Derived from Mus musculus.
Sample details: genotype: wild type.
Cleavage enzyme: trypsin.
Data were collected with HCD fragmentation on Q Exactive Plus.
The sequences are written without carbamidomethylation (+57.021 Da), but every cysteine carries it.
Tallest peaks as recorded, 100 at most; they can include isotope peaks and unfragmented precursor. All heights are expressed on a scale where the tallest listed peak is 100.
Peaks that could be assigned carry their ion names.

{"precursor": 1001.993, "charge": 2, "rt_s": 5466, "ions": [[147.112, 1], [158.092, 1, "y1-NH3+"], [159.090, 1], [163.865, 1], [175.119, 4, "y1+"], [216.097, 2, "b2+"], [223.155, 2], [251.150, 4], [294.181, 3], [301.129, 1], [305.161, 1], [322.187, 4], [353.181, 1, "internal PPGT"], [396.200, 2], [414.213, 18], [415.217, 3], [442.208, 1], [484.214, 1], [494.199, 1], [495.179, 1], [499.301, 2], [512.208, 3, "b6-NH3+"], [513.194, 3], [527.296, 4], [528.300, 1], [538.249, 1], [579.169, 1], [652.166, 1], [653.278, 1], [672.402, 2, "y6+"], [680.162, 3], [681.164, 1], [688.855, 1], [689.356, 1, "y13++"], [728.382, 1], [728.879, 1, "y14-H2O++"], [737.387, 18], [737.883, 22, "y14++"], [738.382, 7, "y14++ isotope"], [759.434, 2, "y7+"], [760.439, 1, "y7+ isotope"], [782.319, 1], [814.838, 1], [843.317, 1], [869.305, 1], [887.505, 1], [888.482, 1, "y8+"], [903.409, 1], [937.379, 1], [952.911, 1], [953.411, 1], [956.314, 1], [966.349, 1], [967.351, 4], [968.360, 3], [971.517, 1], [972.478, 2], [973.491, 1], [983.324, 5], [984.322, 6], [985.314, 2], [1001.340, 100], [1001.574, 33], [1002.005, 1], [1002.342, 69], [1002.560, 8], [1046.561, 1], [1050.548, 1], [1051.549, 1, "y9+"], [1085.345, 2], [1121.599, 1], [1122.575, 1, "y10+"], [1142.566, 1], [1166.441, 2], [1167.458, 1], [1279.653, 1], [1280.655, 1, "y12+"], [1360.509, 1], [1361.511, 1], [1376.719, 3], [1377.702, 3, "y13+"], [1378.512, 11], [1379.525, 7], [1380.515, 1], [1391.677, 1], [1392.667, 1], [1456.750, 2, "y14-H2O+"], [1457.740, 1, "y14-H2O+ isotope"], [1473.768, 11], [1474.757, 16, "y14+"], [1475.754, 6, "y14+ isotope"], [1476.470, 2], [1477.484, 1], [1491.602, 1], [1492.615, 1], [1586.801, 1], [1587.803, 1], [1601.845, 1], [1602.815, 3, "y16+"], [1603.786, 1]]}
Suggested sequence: NTNAGAPPGTAYQ(deam)SPLSLSR - 0.20; NTN(deam)AGAPPGTAYQSPLSLSR - 0.05; anything else - 0.75